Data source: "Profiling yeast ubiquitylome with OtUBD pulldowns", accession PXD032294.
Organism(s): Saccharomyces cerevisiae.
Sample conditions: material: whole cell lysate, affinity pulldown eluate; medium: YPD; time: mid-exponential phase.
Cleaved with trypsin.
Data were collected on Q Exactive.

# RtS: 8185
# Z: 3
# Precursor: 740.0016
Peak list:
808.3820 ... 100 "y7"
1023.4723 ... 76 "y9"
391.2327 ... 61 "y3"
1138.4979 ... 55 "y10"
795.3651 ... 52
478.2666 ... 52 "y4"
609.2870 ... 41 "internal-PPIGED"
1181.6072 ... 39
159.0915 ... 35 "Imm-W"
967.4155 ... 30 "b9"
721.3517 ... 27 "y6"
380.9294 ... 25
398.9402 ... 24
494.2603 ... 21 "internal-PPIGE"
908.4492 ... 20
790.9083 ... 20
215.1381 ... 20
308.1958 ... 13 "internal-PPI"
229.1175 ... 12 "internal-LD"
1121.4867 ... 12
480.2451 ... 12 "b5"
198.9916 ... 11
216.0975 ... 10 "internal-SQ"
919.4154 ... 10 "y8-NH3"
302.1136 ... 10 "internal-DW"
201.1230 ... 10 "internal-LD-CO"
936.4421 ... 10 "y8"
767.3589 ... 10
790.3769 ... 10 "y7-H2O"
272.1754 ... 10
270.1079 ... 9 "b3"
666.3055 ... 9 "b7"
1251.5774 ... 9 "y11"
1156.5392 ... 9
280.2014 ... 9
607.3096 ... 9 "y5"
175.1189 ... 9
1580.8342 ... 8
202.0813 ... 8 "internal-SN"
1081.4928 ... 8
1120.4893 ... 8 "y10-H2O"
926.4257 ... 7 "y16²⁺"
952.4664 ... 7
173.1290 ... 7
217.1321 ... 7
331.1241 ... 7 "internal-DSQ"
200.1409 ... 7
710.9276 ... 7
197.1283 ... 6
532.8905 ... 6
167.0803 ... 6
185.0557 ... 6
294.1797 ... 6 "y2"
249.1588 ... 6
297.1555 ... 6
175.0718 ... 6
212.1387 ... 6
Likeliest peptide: GDPPIGEDWLDSQSNESPFK - very strong, 99%
Modified residues: none
Elemental formula: C97H140N24O36
Monoisotopic mass: 2216.9862 Da
Species: Saccharomyces cerevisiae
Order not shown by the fragments: G1-P3, G6-E7, D8-W9, F19-K20